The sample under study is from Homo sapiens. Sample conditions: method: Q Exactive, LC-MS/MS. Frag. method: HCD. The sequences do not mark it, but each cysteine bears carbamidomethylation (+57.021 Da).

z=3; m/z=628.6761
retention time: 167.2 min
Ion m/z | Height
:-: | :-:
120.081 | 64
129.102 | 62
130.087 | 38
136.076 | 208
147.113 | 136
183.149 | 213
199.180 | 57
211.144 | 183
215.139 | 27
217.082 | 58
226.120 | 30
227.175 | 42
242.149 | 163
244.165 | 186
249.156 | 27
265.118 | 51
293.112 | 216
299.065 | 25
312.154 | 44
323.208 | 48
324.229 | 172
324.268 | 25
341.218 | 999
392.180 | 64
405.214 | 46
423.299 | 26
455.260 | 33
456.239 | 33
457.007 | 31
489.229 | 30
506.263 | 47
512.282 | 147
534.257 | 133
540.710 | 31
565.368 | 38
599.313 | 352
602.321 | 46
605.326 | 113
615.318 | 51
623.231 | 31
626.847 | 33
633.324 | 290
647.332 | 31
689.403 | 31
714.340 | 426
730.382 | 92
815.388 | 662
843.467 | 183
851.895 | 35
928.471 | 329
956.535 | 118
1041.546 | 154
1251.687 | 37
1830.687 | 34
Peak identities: 147.113 is y1; 244.165 is y2; 341.218 is y3; 455.260 is y4; 512.282 is y5; 599.313 is y6; 714.340 is y7; 815.388 is y8; 928.471 is y9; 1041.546 is y10; 1251.687 is y12; 242.149 is b3; 405.214 is b4; 534.257 is b5; 633.324 is b6; 730.382 is b7; 843.467 is b8; 956.535 is b9; 129.102 is y1-H2O; 130.087 is y1-NH3; 323.208 is y3-H2O; 615.318 is b6-H2O; 506.263 is a5; 605.326 is a6; 183.149 is internal PI-CO; 199.180 is internal II-CO; 211.144 is internal PI; 215.139 is internal IT; 217.082 is internal TD; 227.175 is internal II; 265.118 is internal YE-CO; 293.112 is internal YE; 324.229 is internal PII; 392.180 is internal YEV; 423.299 is internal VPII; 136.076 is immonium Y
Best match: AGIYEVPIIITDSGNPPK
Confidence: 99%
Elemental formula: C86H138N20O27
Calculated mass: 1883.0040 Da
From protein: Cadherin-2 (CDH2, P19022)
Location: 673-690
Species: Homo sapiens
Neutral mass: 1883.006 Da